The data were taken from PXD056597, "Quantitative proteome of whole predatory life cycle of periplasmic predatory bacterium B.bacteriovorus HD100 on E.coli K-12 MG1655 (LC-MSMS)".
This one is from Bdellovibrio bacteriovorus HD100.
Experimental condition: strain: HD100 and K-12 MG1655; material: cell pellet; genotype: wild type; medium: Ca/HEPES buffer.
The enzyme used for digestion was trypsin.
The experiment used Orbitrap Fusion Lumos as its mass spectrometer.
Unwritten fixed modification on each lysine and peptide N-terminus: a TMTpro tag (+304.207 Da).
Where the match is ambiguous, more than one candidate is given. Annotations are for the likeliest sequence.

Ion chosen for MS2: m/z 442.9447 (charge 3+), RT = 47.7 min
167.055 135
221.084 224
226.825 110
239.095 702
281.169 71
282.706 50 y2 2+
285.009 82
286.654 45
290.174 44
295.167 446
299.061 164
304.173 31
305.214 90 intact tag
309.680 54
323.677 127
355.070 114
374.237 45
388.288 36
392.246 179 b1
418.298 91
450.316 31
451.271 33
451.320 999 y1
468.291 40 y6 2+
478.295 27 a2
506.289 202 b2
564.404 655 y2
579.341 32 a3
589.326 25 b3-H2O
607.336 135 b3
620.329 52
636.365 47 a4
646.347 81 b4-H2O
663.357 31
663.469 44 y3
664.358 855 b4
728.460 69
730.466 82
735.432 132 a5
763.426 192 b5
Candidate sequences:
  SNTGVLK	0.99
Formula: C46[13C]14H105N11[15N]4O17
Theoretical neutral mass: 1325.8164 Da
Precursor mass error: -3.1 ppm
Explained intensity: 57%
From protein: Type 2 DNA topoisomerase 6 subunit B (top6B, Q6MJB6)
Observed mass: 1325.812 Da
Residues the ladder does not order: none